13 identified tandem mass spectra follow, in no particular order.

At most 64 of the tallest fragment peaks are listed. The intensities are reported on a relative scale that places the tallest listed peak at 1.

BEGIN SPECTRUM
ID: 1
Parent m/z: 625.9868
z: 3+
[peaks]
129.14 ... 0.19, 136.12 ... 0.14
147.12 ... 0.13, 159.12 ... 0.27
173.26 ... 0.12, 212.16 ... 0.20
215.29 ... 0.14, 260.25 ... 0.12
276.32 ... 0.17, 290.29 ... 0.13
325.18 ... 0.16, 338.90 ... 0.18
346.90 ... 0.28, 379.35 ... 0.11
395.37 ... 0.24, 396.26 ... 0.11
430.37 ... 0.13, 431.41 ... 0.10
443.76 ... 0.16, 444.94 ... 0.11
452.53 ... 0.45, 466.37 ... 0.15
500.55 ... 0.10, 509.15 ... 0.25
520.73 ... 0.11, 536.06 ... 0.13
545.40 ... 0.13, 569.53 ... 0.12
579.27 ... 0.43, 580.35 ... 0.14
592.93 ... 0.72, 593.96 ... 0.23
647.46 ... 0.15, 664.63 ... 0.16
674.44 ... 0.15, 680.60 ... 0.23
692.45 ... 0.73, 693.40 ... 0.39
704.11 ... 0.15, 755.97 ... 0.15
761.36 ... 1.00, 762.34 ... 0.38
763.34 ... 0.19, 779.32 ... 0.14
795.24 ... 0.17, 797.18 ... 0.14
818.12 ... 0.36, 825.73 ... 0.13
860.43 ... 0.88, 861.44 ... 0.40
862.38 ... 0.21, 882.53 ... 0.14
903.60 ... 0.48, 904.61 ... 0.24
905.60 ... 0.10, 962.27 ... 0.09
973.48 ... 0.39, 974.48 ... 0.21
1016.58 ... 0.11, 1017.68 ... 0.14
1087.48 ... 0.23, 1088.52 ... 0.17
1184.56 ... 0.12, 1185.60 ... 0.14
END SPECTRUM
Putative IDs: {"KAHEILPNLVC[+125.0477]C[+125.0477]SAK": "90%"}
Marked peaks: 129.14 y1-H2O; 147.12 y1; 290.29 b5 2+; 346.90 b6 2+; 395.37 b7 2+; 452.53 b8 2+; 466.37 b4; 509.15 b9 2+; 579.27 b5; 580.35 b5 iso1; 592.93 y9 2+; 674.44 b6-H2O; 692.45 b6; 693.40 b6 iso1; 761.36 y5; 762.34 y5 iso1; 860.43 y6; 861.44 y6 iso1; 903.60 b8; 904.61 b8 iso1; 973.48 y7; 974.48 y7 iso1; 1016.58 b9; 1087.48 y8; 1088.52 y8 iso1; 1184.56 y9

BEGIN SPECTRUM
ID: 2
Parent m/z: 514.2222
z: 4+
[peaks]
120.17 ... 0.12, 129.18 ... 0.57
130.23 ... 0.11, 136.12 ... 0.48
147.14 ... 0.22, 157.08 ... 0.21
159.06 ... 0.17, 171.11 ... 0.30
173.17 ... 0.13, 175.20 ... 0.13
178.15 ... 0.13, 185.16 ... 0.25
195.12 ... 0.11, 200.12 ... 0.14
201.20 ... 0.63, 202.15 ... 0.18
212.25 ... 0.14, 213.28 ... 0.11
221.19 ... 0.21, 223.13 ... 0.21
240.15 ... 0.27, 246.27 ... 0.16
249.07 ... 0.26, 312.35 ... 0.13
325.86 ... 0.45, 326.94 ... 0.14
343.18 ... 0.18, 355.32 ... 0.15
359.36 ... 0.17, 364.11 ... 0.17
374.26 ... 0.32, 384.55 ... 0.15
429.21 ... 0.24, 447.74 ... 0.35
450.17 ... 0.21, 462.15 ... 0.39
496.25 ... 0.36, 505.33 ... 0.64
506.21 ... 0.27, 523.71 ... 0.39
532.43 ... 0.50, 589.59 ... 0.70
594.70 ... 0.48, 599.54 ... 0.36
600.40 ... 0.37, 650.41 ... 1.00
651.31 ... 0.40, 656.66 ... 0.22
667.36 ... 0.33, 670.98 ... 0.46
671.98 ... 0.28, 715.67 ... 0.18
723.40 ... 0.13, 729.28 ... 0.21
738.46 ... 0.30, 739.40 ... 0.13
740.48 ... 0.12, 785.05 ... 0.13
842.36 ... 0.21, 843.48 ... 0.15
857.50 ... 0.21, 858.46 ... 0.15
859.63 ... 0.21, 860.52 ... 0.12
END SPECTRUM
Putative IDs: {"EQC[+125.0477]C[+125.0477]YNC[+125.0477]GKPGHLAR": "90%"}
Marked peaks: 136.12 Y immonium; 157.08 y1-H2O; 175.20 y1; 240.15 b2-H2O; 246.27 y2; 325.86 y6 2+; 359.36 y3; 447.74 y11 3+; 496.25 y4; 523.71 y12 3+; 532.43 y9 2+; 589.59 y10 2+; 650.41 y6; 651.31 y6 iso1; 670.98 y11 2+; 785.05 y12 2+

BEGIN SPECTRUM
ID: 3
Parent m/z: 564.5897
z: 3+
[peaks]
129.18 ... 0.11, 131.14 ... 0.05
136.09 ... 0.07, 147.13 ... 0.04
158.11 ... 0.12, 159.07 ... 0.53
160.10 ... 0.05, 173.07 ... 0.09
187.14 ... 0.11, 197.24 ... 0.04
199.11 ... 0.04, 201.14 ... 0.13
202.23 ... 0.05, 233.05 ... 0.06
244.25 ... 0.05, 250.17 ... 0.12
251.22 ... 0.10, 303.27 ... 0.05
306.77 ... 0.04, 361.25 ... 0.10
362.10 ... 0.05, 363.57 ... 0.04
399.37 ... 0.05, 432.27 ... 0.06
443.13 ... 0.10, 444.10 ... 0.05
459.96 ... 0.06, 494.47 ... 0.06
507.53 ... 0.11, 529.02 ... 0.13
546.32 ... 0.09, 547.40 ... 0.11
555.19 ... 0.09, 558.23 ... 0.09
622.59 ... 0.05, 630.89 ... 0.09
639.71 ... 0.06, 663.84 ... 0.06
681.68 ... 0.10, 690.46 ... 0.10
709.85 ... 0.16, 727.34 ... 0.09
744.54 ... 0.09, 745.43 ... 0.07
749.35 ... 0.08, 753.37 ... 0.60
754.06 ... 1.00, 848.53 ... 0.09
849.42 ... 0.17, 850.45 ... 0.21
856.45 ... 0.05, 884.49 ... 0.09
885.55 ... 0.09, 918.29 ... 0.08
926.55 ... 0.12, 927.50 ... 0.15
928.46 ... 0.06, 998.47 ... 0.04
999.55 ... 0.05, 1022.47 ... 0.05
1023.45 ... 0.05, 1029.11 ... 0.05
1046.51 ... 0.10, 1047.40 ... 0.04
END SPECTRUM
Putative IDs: {"SVSGTDVQEEC[+125.0477]REK": "90%"}
Marked peaks: 129.18 y1-H2O; 147.13 y1; 159.07 a2; 187.14 b2; 459.96 y6 2+; 547.40 b6; 630.89 y9 2+ or b11 2+; 681.68 y10 2+; 709.85 y11 2+; 744.54 y12-H2O 2+; 753.37 y12 2+; 918.29 y6; 1046.51 y7; 1047.40 y7 iso1

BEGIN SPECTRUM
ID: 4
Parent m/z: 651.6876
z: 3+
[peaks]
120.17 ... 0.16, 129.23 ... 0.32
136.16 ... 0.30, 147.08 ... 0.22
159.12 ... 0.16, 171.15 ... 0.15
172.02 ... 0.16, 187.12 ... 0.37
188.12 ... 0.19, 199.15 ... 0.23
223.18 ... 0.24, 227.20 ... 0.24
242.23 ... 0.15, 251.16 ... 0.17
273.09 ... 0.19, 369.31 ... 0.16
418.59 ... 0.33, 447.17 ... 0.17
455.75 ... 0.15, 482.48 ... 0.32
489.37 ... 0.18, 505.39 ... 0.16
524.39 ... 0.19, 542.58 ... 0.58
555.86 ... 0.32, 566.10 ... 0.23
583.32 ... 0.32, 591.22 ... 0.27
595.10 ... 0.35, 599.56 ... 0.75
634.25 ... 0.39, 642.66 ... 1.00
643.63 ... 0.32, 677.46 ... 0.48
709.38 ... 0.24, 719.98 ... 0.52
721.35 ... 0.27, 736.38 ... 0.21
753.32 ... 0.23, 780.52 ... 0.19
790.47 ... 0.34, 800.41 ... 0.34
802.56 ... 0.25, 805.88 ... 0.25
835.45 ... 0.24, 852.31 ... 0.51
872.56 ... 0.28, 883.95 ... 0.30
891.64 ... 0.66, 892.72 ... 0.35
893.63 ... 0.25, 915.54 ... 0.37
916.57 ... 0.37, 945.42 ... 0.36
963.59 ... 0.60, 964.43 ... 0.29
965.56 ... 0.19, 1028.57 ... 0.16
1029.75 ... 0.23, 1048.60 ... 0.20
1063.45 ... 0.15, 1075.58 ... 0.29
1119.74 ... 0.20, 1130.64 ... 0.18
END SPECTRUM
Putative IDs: {"HIVVSC[+125.0477]AAGVTISSVEKK": "90%"}
Marked peaks: 129.23 y1-H2O; 147.08 y1; 223.18 a2; 251.16 b2; 418.59 b7 2+; 482.48 b9 2+; 524.39 y10 2+; 677.46 y6; 709.38 y13 2+; 753.32 y14 2+; 790.47 y7; 802.56 y15 2+; 835.45 b7; 852.31 y16 2+; 891.64 y8; 892.72 y8 iso1; 963.59 b9; 964.43 b9 iso1

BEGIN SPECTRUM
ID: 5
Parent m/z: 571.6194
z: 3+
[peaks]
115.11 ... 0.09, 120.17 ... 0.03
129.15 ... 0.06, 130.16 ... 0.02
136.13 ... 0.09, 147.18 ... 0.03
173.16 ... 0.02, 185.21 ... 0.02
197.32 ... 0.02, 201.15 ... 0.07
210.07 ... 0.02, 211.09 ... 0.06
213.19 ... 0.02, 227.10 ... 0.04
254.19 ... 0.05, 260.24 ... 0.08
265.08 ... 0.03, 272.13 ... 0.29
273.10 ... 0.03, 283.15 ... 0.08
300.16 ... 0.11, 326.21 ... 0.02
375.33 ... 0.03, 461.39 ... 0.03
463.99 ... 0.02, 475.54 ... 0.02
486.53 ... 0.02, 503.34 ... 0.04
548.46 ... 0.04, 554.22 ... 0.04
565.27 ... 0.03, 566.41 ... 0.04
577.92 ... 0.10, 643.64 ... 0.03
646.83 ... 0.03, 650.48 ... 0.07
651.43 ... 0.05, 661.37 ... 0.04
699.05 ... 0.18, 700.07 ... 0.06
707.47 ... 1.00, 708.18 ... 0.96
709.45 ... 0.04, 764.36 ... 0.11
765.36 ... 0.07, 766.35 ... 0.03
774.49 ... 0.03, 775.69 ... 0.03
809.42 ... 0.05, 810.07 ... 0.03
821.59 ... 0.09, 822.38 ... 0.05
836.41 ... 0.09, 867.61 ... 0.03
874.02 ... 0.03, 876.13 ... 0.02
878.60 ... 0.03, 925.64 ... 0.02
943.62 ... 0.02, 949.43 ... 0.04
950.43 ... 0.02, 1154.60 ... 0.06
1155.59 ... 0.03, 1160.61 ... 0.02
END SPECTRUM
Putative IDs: {"AC[+125.0477]PRPEGLNFQDLK": "90%"}
Marked peaks: 120.17 F immonium; 129.15 y1-H2O; 147.18 y1; 260.24 y2; 272.13 a2; 300.16 b2; 375.33 y3; 503.34 y4; 707.47 y12 2+; 764.36 y6; 821.59 y13 2+; 836.41 b7; 949.43 b8; 950.43 b8 iso1; 1160.61 y10

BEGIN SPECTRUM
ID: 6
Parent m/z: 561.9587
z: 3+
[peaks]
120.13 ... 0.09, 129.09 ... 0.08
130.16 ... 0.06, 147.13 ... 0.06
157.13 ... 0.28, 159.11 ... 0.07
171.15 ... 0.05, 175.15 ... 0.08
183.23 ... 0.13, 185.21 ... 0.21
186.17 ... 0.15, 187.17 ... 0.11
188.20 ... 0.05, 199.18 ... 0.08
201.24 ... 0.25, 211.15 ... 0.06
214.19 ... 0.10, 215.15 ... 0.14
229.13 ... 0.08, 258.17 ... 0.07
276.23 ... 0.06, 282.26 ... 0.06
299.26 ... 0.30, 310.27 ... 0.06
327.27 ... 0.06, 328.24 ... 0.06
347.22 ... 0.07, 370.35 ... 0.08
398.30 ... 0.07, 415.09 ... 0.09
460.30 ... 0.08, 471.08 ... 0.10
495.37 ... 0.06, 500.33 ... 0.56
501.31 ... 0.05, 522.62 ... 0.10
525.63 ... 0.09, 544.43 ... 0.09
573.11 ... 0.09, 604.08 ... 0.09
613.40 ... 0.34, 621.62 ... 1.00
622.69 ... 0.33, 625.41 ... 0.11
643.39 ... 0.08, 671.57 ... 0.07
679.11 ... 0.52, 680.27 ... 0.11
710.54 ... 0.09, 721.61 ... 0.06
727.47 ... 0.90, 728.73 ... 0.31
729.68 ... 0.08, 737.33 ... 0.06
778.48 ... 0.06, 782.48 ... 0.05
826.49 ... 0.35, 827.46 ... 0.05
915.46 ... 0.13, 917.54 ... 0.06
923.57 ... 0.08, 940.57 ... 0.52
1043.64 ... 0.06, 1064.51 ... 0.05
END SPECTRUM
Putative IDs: {"EVVDPTKC[+125.0477]NLLAEK": "90%"}
Marked peaks: 129.09 y1-H2O; 147.13 y1; 201.24 a2; 211.15 b2-H2O; 229.13 b2; 258.17 y2-H2O; 276.23 y2; 310.27 b3-H2O; 347.22 y3; 460.30 y4; 522.62 y8 2+; 573.11 y9 2+ or y5; 604.08 b10-H2O 2+; 621.62 y10 2+; 679.11 y11 2+; 728.73 y12 2+; 915.46 y7; 1043.64 y8

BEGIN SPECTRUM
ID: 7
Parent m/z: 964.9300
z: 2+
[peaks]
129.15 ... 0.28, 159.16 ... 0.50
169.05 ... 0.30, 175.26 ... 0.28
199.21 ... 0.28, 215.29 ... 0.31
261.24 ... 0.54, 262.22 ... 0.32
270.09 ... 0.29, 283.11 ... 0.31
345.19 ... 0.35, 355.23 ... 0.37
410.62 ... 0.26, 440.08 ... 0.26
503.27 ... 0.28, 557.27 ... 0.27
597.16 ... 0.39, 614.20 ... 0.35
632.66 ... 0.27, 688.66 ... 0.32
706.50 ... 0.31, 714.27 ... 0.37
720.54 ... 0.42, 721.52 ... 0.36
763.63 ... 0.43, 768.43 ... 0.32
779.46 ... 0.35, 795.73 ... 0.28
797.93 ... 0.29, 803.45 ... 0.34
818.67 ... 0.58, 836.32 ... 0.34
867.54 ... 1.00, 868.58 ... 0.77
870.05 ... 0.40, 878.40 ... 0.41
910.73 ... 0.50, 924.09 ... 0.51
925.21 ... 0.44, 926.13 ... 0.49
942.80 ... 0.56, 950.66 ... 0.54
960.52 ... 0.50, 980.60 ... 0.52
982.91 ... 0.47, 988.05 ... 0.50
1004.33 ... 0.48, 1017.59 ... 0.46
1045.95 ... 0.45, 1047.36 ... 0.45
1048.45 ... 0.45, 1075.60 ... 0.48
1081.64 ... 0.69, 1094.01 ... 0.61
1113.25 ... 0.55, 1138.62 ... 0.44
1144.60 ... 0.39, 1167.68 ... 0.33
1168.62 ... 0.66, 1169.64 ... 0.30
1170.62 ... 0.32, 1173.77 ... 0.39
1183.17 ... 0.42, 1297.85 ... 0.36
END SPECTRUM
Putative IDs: {"MEGNAEESTLFC[+125.0477]FAVR": "90%"}
Marked peaks: 175.26 y1; 261.24 b2; 345.19 y3; 503.27 b5; 720.54 y5; 867.54 y6; 980.60 y7; 1081.64 y8; 1168.62 y9; 1169.64 y9 iso1; 1297.85 y10

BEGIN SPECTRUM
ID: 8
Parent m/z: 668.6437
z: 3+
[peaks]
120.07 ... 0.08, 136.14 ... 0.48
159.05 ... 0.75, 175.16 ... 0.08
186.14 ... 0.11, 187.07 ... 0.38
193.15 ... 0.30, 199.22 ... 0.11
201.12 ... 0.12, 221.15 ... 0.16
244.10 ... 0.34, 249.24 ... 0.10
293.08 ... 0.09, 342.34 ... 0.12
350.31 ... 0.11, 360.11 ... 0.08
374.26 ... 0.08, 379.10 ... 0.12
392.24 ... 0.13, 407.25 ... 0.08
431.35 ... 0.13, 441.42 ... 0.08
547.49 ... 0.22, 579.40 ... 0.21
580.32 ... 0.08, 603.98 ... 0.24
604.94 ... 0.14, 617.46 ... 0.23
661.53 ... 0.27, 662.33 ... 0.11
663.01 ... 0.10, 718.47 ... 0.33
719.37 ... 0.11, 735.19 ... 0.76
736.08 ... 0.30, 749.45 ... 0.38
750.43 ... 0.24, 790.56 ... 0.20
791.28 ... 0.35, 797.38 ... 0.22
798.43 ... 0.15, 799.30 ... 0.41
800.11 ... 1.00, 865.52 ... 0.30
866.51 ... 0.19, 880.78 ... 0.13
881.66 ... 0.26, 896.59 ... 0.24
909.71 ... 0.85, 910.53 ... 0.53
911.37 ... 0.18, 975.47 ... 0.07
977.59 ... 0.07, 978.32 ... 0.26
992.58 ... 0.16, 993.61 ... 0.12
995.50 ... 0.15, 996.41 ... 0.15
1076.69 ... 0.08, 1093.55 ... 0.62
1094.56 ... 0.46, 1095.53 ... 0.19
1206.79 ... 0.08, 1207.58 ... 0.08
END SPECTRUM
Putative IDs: {"DAGYEFDIC[+125.0477]FTSVQKR": "90%"}
Marked peaks: 120.07 F immonium; 136.14 Y immonium; 159.05 a2; 175.16 y1; 187.07 b2; 244.10 b3; 342.34 b6 2+; 407.25 b4; 431.35 y3; 441.42 y10 3+; 547.49 y8 2+; 603.98 y9 2+; 617.46 y5; 661.53 y10 2+; 663.01 prec-H2O 3+; 718.47 y6; 719.37 y6 iso1; 735.19 y11 2+; 790.56 y12-H2O 2+; 799.30 y12 2+; 865.52 y7; 866.51 y7 iso1; 909.71 y14 2+; 1076.69 y8-NH3; 1093.55 y8; 1094.56 y8 iso1; 1206.79 y9

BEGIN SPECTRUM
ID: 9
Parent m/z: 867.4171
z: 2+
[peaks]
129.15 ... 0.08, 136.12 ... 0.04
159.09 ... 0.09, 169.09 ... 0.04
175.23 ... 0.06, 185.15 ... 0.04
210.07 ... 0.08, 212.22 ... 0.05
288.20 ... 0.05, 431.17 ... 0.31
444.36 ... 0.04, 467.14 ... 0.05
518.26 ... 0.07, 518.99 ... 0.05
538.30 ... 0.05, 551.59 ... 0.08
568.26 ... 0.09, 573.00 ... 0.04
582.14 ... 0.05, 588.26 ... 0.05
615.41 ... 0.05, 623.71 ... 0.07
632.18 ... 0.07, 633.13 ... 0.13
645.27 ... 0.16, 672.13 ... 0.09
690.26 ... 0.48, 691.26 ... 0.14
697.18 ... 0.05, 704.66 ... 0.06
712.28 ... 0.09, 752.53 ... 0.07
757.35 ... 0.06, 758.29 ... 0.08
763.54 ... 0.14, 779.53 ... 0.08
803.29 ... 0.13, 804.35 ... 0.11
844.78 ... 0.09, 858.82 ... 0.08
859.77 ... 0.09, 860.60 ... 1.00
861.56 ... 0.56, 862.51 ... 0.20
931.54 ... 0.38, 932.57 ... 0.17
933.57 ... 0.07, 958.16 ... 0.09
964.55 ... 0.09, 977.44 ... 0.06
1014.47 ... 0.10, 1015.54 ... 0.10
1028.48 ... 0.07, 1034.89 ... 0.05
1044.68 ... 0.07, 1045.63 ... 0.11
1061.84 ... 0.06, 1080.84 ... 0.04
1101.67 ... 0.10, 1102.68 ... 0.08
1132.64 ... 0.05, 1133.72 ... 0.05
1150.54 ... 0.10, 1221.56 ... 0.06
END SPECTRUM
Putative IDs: {"C[+125.0477]SDSDGLAPPQHLIR": "90%"}
Marked peaks: 175.23 y1; 431.17 b3; 518.26 b4; 538.30 y4; 551.59 y10 2+; 633.13 b5; 672.13 b6-H2O; 690.26 b6; 691.26 b6 iso1; 763.54 y6; 803.29 b7; 860.60 y7; 861.56 y7 iso1; 931.54 y8; 932.57 y8 iso1; 1044.68 y9; 1101.67 y10; 1102.68 y10 iso1

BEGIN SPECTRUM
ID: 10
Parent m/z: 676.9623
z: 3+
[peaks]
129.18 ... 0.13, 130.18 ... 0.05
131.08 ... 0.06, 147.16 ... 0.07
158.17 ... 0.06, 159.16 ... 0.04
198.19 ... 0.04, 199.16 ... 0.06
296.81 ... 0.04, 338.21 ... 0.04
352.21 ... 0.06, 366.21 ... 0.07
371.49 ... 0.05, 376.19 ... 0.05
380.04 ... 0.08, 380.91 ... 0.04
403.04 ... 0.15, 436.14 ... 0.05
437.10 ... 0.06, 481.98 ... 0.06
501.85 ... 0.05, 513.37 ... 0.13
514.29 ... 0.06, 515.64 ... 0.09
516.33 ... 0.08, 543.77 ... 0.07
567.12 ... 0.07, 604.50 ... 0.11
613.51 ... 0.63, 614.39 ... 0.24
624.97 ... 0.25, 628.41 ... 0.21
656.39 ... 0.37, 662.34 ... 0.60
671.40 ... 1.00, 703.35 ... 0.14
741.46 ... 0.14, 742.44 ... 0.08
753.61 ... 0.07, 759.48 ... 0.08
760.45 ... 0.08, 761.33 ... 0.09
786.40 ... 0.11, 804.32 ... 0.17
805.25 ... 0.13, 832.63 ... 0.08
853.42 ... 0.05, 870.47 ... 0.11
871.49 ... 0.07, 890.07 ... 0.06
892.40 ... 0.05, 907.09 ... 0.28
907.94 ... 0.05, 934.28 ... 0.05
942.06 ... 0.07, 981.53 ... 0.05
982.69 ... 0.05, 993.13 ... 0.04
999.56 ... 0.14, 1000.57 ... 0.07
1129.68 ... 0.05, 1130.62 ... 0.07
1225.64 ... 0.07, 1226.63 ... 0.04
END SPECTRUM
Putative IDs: {"C[+125.0477]HAEHTPEEEIDHTGAK": "90%"}
Marked peaks: 129.18 y1-H2O; 147.16 y1; 338.21 a2; 352.21 b5 2+; 366.21 b2; 376.19 y4; 403.04 b6 2+; 513.37 y5; 514.29 y5 iso1; 515.64 b8 2+; 604.50 y11-H2O 2+; 613.51 y11 2+; 628.41 y6; 671.40 prec-H2O 3+; 703.35 b5; 741.46 y7; 742.44 y7 iso1; 786.40 b6-H2O; 804.32 b6; 832.63 y15 2+; 870.47 y8; 871.49 y8 iso1; 942.06 b16 2+; 981.53 y9-H2O; 999.56 y9; 1000.57 y9 iso1; 1225.64 y11; 1226.63 y11 iso1

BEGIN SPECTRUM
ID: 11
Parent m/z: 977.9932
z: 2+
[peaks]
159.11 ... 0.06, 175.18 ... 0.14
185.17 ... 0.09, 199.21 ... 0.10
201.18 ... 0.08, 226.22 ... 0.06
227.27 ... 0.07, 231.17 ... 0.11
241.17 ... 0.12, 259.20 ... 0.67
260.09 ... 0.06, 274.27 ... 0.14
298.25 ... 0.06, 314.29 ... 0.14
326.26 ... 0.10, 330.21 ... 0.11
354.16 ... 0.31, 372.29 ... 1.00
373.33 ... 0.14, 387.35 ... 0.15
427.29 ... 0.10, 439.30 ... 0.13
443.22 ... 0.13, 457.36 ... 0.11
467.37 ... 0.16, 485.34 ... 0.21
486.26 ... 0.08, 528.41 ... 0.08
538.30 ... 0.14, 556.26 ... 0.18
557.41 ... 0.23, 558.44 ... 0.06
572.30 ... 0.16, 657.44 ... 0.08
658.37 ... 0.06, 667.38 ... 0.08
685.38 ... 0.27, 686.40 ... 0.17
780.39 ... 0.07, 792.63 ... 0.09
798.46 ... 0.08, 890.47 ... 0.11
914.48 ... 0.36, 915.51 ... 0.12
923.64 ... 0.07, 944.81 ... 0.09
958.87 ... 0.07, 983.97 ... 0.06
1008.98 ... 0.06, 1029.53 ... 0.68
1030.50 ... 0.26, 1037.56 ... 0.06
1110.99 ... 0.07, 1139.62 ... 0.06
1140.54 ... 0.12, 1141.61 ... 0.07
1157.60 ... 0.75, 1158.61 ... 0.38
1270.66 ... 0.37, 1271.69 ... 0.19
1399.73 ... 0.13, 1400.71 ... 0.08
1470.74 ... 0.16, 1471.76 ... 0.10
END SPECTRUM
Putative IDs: {"EELIAELQDC[+125.0477]EGLIVR": "90%"}
Marked peaks: 175.18 y1; 231.17 a2; 241.17 b2-H2O; 259.20 b2; 274.27 y2; 354.16 b3-H2O; 372.29 b3; 373.33 b3 iso1; 387.35 y3; 457.36 a4; 467.37 b4-H2O; 485.34 b4; 486.26 b4 iso1; 528.41 a5; 538.30 b5-H2O; 556.26 b5; 557.41 y5; 558.44 y5 iso1; 657.44 a6; 667.38 b6-H2O; 685.38 b6; 780.39 b7-H2O; 792.63 y13 2+; 798.46 b7; 914.48 y7; 915.51 y7 iso1; 1029.53 y8; 1030.50 y8 iso1; 1139.62 y9-H2O; 1140.54 y9-NH3; 1141.61 y9-NH3 iso1; 1157.60 y9; 1158.61 y9 iso1; 1270.66 y10; 1271.69 y10 iso1; 1399.73 y11; 1400.71 y11 iso1; 1470.74 y12; 1471.76 y12 iso1

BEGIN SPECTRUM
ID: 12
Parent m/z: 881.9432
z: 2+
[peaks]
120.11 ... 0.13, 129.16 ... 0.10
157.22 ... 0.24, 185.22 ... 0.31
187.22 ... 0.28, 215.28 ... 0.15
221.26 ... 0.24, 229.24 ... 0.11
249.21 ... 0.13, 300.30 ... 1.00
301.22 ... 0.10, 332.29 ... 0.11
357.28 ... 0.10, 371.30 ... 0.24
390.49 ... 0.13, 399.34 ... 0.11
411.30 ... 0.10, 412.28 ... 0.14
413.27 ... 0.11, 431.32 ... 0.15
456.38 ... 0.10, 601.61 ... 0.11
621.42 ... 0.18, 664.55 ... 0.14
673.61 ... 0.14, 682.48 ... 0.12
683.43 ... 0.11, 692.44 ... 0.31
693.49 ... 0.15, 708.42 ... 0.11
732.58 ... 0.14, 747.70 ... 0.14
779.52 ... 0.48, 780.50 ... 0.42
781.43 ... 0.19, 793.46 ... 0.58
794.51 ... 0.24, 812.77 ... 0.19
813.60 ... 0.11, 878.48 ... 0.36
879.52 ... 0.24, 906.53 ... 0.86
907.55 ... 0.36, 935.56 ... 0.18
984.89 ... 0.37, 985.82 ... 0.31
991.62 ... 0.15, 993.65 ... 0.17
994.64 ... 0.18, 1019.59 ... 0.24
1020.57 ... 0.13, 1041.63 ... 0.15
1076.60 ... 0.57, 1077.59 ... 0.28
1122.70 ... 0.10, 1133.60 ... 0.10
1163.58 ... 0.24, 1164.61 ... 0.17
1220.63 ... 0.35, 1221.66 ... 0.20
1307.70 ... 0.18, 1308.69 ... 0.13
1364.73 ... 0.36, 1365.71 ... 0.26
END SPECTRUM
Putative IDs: {"ALDVGSGSGILTAC[+125.0477]FAR": "90%"}
Marked peaks: 120.11 F immonium; 157.22 a2 or y1-H2O; 185.22 b2; 229.24 y2-NH3; 300.30 b3; 371.30 a4; 399.34 b4; 456.38 b5; 621.42 y4; 692.44 y5; 693.49 y5 iso1; 732.58 y14 2+; 793.46 y6; 794.51 y6 iso1; 906.53 y7; 907.55 y7 iso1; 1019.59 y8; 1020.57 y8 iso1; 1076.60 y9; 1077.59 y9 iso1; 1163.58 y10; 1164.61 y10 iso1; 1220.63 y11; 1221.66 y11 iso1; 1307.70 y12; 1308.69 y12 iso1; 1364.73 y13; 1365.71 y13 iso1

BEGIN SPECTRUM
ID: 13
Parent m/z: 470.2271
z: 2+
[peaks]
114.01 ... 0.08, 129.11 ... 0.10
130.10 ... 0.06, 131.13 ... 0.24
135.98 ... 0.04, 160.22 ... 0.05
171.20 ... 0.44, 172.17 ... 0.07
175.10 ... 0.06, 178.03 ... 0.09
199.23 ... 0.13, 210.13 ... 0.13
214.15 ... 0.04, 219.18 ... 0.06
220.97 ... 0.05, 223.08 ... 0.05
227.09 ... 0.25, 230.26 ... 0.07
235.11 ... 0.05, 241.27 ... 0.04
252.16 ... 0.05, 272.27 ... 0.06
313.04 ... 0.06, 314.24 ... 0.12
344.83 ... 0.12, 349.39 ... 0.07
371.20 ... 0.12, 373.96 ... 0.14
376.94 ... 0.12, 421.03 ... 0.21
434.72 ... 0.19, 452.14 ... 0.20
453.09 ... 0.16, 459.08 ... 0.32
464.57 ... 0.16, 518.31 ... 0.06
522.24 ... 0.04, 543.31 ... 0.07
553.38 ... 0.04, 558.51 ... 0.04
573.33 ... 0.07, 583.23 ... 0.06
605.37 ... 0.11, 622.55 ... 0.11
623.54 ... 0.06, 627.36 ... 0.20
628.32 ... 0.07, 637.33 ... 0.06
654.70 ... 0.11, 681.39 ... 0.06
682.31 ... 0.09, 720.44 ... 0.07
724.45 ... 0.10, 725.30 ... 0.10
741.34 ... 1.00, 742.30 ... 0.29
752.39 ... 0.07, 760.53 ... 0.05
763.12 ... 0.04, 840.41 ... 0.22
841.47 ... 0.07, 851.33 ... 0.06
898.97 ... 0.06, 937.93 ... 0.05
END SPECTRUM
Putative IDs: {"VVNSC[+125.0477]HR": "90%"}
Marked peaks: 171.20 a2; 175.10 y1; 199.23 b2; 313.04 b3; 314.24 y4 2+; 371.20 y5 2+; 421.03 y6 2+; 522.24 y3-H2O; 627.36 y4; 741.34 y5; 742.30 y5 iso1; 840.41 y6; 841.47 y6 iso1

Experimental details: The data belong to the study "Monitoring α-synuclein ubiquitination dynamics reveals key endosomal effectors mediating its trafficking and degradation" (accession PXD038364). Taxonomy: Homo sapiens. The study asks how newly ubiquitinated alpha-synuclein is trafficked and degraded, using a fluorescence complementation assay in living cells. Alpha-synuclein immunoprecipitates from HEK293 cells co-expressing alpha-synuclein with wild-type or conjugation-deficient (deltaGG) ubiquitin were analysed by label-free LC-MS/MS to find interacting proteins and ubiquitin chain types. Anti-alpha-synuclein immunoprecipitation, on-bead reduction, iodoacetamide alkylation, SMART Digest trypsin at 70°C; nanoLC on 50 cm EasySpray column, 60 min gradient; Orbitrap Fusion Lumos or Q Exactive, HCD with ion trap MS2, label-free MaxQuant quantification. Proteins were cut into peptides with trypsin. Low-resolution MS/MS; allow 0.5 m/z on fragment masses.